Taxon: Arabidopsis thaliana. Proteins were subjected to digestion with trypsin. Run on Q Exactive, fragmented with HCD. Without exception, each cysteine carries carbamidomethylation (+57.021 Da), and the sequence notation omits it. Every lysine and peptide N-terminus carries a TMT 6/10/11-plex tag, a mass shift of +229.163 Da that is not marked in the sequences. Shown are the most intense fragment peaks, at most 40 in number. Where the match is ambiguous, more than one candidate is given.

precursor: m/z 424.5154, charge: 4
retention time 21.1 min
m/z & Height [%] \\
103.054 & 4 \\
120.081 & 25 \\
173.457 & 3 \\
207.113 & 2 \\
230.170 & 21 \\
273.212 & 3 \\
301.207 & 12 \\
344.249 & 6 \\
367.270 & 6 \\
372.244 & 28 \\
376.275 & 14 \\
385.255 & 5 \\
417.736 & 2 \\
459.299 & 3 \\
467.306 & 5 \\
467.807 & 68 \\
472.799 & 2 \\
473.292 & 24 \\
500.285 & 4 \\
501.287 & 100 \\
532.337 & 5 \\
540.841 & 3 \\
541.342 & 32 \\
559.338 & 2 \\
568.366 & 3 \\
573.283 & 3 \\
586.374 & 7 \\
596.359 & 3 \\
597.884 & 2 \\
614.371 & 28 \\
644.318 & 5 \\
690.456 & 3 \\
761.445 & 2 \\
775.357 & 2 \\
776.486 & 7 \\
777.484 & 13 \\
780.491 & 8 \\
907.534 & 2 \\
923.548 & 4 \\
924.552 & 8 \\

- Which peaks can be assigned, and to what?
  376.275	y(1)
367.270	y(2)^2+
467.807	y(4)^2+
541.342	y(5)^2+
597.884	y(6)^2+
301.207	b(1)
372.244	b(2)
501.287	b(3)
614.371	b(4)
761.445	b(5)
459.299	y(4)-17^2+
532.337	y(5)-18^2+
596.359	b(4)-18
273.212	a(1)
344.249	a(2)
473.292	a(3)
586.374	a(4)
559.338	int(SNK)
120.081	F immonium
230.170	cleaved tag

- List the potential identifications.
  1) AAEIFSNKK (confidence 0.99)